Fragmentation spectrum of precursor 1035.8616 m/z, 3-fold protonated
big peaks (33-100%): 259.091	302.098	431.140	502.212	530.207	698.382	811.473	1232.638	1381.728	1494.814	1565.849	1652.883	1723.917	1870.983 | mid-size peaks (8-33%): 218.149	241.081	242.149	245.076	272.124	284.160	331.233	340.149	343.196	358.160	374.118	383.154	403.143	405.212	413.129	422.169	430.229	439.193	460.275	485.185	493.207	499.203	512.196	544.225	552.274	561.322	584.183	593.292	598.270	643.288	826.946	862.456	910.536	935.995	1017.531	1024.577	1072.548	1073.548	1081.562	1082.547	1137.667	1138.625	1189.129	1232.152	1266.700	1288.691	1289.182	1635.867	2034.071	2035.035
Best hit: GDEEVISTLQYFASAIDELNVLHTELAK
Certainty: near certain, 99%
Mods: none; Calculated monoisotopic mass: 3104.5554 Da; Mass error: +2.4 ppm; Matched intensity: 79%; Cleavages seen: 22 of 27; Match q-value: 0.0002; From protein: DCC-interacting protein 13-beta (appl2.L, Q642Q2); Protein's organism: Xenopus laevis; Observed mass: 3104.563 Da
Interpreted peaks:
218.149  y2
241.081  int. EE-H2O
242.149  int. LQ
245.076  int. DE
259.091  int. EE
302.098  b3
331.233  y3
340.149  int. EEV-H2O
343.196  int. TLQ
358.160  int. EEV
374.118  int. DEE
403.143  a4
405.212  int. LQY
413.129  b4-H2O
430.229  int. STLQ
431.140  b4
460.275  y4
502.212  a5
512.196  b5-H2O
530.207  b5
561.322  y5
643.288  b6
698.382  y6
811.473  y7
826.946  y15^2
862.456  y16^2
910.536  y8
935.995  y17^2
1017.531  y18^2
1024.577  y9
1072.548  y19-H2O^2
1081.562  y19^2
1137.667  y10
1266.700  y11
1288.691  y23^2
1289.182  y23^2 isotope
1381.728  y12
1494.814  y13
1565.849  y14
1635.867  y15-NH3
1652.883  y15
1723.917  y16
1870.983  y17

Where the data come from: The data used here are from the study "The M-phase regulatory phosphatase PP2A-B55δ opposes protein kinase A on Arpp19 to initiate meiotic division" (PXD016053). Organism(s): Xenopus laevis. The study asks which phosphatase dephosphorylates Arpp19 at serine 109 to release Xenopus oocytes from prophase arrest in response to progesterone, and identifies PP2A-B55δ. Proteomic analysis by LC-MS/MS was used in support of this work. Protease: trypsin. Instrument of acquisition: Q Exactive Plus.